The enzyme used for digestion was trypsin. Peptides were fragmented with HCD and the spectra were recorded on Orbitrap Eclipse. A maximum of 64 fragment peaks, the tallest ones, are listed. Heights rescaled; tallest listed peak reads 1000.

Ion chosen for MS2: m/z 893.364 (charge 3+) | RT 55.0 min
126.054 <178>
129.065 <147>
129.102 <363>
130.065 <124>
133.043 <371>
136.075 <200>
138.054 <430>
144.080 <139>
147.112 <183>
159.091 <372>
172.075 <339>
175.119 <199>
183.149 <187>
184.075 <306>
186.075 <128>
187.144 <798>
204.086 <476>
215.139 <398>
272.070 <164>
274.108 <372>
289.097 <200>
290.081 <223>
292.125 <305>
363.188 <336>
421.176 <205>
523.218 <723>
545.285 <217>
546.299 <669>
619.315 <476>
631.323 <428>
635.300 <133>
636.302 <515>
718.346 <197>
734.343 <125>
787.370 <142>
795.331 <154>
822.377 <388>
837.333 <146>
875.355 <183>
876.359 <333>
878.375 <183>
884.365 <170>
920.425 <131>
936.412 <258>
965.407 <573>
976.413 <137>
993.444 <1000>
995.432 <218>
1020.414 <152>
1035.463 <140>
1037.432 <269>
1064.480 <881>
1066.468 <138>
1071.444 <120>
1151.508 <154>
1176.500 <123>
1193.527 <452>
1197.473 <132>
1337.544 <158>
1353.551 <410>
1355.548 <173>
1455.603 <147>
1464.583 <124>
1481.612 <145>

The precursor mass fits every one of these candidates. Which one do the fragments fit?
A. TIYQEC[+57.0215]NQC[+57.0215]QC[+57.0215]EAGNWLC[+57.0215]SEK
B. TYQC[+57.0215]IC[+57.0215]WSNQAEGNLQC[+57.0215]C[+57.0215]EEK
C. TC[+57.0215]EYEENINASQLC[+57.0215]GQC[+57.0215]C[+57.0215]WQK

Selected: A, TIYQEC[+57.0215]NQC[+57.0215]QC[+57.0215]EAGNWLC[+57.0215]SEK. The number of matched b and y ions is 16 for A, 2 for B and 1 for C.

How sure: firm
Fragment ions: 129.065 [int. AG]; 129.102 [y1-H2O]; 133.043 [imm(C(cam))]; 136.075 [imm(Y)]; 147.112 [y1]; 159.091 [imm(W)]; 187.144 [a2]; 215.139 [b2]; 272.070 [int. EC[+57.0215]-H2O]; 289.097 [int. QC[+57.0215]]; 290.081 [int. EC[+57.0215]]; 363.188 [y3]; 523.218 [y4]; 635.300 [b5]; 636.302 [y5]; 795.331 [b6]; 822.377 [y6]; 876.359 [y14-H2O++]; 936.412 [y7]; 976.413 [y8-NH3]; 993.444 [y8]; 1020.414 [b8-NH3]; 1037.432 [b8]; 1064.480 [y9]; 1176.500 [y10-NH3]; 1193.527 [y10]; 1197.473 [b9]; 1353.551 [y11]; 1464.583 [y12-NH3]; 1481.612 [y12]